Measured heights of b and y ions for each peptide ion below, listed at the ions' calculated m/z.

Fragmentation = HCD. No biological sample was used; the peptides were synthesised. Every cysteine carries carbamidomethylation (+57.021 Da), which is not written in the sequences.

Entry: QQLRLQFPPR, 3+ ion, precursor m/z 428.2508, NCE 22
pk 369.2245 1000 "y3"
pk 513.8140 774 "y8^2+"
pk 516.2929 704 "y4"
pk 457.2720 644 "y7^2+"
pk 577.8433 220 "y9^2+"
pk 639.3937 166 "b5"
pk 185.1159 156 "y3^2+"
pk 272.1717 133 "y2"
pk 258.6501 99 "y4^2+"
pk 320.2005 88 "b5^2+"
pk 175.1190 75 "y1"
pk 257.1244 52 "b2"
pk 757.4355 50 "y6"
pk 379.2214 41 "y6^2+"
pk 384.2298 22 "b6^2+"

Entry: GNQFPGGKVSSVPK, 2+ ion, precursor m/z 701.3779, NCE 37
pk 244.1656 1000 "y2"
pk 955.5571 703 "y10"
pk 300.1302 665 "b3"
pk 172.0717 278 "b2"
pk 147.1128 199 "y1"
pk 478.2822 189 "y10^2+"
pk 517.2980 142 "y5"
pk 447.1987 112 "b4"
pk 616.3665 83 "y6"
pk 858.5043 83 "y9"
pk 1102.6255 66 "y11"
pk 551.8164 55 "y11^2+"
pk 530.2645 38 "b11^2+"
pk 1158.5902 20 "b12"
pk 443.2325 19 "b9^2+"
pk 430.2660 18 "y4"
pk 972.4897 17 "b10"
pk 801.4828 14 "y8"
pk 343.2340 13 "y3"

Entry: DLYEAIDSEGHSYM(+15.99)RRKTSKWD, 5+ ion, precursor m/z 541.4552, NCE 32
pk 666.9744 1000 "y16^3+"
pk 229.1183 563 "b2"
pk 728.3481 544 "y18^3+"
pk 628.6321 541 "y15^3+"
pk 704.6691 348 "y17^3+"
pk 999.9579 287 "y16^2+"
pk 705.3454 247 "b6"
pk 134.0448 233 "y1"
pk 556.6072 192 "y13^3+"
pk 942.4445 163 "y15^2+"
pk 834.4072 135 "y13^2+"
pk 320.1241 135 "y2"
pk 599.6214 111 "y14^3+"
pk 771.3623 98 "y19^3+"
pk 898.9285 80 "y14^2+"
pk 592.2613 78 "b5"
pk 392.1816 77 "b3"
pk 737.3670 74 "y11^2+"
pk 460.7511 30 "y7^2+"

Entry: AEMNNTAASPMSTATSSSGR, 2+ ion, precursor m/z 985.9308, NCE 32
pk 1081.4943 1000 "y11"
pk 1168.5262 309 "y12"
pk 1239.5634 292 "y13"
pk 1310.6005 192 "y14"
pk 853.4010 109 "y9"
pk 1411.6482 90 "y15"
pk 594.2842 75 "y6"
pk 201.0870 68 "b2"
pk 493.2365 68 "y5"
pk 766.3690 66 "y8"
pk 665.3213 62 "y7"
pk 406.2045 45 "y4"
pk 1525.6912 33 "y16"
pk 984.4415 32 "y10"
pk 319.1725 28 "y3"
pk 661.2610 23 "b6"
pk 560.2133 22 "b5"
pk 175.1190 22 "y1"
pk 332.1275 18 "b3"
pk 232.1404 18 "y2"
pk 732.2981 17 "b7"
pk 541.2507 17 "y11^2+"
pk 803.3352 10 "b8"
pk 446.1704 10 "b4"

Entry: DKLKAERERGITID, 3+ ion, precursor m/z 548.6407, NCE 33
pk 700.8964 1000 "y12^2+"
pk 644.3544 549 "y11^2+"
pk 699.3966 173 "b12^2+"
pk 580.3069 159 "y10^2+"
pk 134.0448 112 "y1"
pk 244.1292 106 "b2"
pk 755.9387 66 "b13^2+"
pk 357.2133 58 "b3"
pk 480.2671 47 "y8^2+"
pk 685.3879 35 "b6"
pk 247.1288 27 "y2"
pk 544.7884 21 "y9^2+"
pk 648.8727 17 "b11^2+"
pk 461.2606 12 "y4"
pk 674.3832 11 "y6"
pk 764.9439 9 "y13^2+"
pk 485.7694 7 "b8^2+"
pk 592.3307 7 "b10^2+"
pk 803.4258 7 "y7"
pk 485.3082 6 "b4"
pk 348.1765 5 "y3"
pk 421.2481 5 "b7^2+"

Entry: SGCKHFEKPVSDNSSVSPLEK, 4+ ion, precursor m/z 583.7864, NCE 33
pk 573.3243 1000 "y5"
pk 486.2922 772 "y4"
pk 672.3926 507 "y6"
pk 759.4247 437 "y7"
pk 686.8193 209 "b12^2+"
pk 276.1554 192 "y2"
pk 743.8408 168 "b13^2+"
pk 147.1128 147 "y1"
pk 629.3058 140 "b11^2+"
pk 585.7899 132 "b10^2+"
pk 243.6497 124 "y4^2+"
pk 458.2153 113 "b12^3+"
pk 787.3568 111 "b14^2+"
pk 830.8729 110 "b15^2+"
pk 487.7293 98 "b8^2+"
pk 496.2296 97 "b13^3+"
pk 287.1658 94 "y5^2+"
pk 389.2395 90 "y3"
pk 974.4512 84 "b8"
pk 846.4567 84 "y8"
pk 525.2403 74 "b14^3+"
pk 717.3137 67 "b6"
pk 570.2453 62 "b5"
pk 536.2557 55 "b9^2+"
pk 846.3563 54 "b7"
pk 305.0914 49 "b3"
pk 423.6818 44 "b7^2+"
pk 419.8730 36 "b11^3+"
pk 285.6263 35 "b5^2+"
pk 145.0608 31 "b2"
pk 336.7000 27 "y6^2+"
pk 960.4996 26 "y9"
pk 616.2845 22 "b17^3+"
pk 433.1864 21 "b4"
pk 538.2669 19 "y10^2+"
pk 1170.5724 17 "b10"

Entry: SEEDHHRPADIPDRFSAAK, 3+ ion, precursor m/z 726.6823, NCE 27
pk 502.7798 1000 "y9^2+"
pk 587.7473 750 "b10^2+"
pk 790.9182 477 "y14^2+"
pk 1174.4872 424 "b10"
pk 859.4477 393 "y15^2+"
pk 1016.4670 381 "b18^2+"
pk 981.4825 305 "y17^2+"
pk 891.4683 272 "y8"
pk 722.3888 256 "y13^2+"
pk 1004.5524 211 "y9"
pk 980.9484 197 "b17^2+"
pk 446.1888 194 "b7^2+"
pk 217.0819 169 "b2"
pk 147.1128 153 "y1"
pk 598.2103 153 "b5"
pk 446.2378 144 "y8^2+"
pk 916.9612 121 "y16^2+"
pk 461.1514 102 "b4"